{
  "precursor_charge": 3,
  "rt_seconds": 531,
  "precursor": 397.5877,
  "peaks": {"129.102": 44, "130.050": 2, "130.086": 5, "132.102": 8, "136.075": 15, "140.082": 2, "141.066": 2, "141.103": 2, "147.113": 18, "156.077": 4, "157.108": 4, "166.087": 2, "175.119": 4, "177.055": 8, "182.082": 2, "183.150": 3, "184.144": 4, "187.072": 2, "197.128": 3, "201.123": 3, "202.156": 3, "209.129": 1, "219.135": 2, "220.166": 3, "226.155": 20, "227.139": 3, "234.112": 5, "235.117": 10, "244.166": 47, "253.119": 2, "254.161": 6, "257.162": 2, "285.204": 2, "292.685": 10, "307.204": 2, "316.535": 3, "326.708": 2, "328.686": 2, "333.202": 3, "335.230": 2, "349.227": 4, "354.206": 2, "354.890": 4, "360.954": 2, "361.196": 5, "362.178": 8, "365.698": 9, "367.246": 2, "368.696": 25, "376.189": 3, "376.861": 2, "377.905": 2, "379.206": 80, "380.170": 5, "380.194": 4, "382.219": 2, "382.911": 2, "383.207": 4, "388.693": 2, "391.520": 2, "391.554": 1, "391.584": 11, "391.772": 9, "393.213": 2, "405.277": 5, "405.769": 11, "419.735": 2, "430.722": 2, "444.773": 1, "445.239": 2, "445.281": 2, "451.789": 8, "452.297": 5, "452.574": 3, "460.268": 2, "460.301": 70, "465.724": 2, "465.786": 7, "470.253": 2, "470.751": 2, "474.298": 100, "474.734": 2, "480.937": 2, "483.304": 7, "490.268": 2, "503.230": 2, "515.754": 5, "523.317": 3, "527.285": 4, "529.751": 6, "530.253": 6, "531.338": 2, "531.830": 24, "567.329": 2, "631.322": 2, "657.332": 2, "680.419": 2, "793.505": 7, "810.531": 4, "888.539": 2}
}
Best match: RITGRLIHPK (near certain, 99%)
Calculated monoisotopic mass: 1189.7408 Da
Precursor mass error: +0.4 ppm
Share of listed intensity explained: 38%
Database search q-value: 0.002
Organism: Homo sapiens
Order not shown by the fragments: R1-R5
Assignments:
y1-H2O: 129.102
y1-NH3: 130.086
y1: 147.113
y2-H2O: 226.155
y2-NH3: 227.139
y2: 244.166
b5^2: 292.685
b6^2: 349.227
precursor-H2O^3: 391.584
b7^2: 405.769
b8-NH3^2: 465.786
b8^2: 474.298
b6-NH3: 680.419
b7-NH3: 793.505
b7: 810.531

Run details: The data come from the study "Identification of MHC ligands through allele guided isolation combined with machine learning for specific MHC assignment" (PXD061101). Sample source (organism): Homo sapiens. The peptides were measured without protease digestion. The fragmentation method was HCD, and the measurements were made on Q Exactive.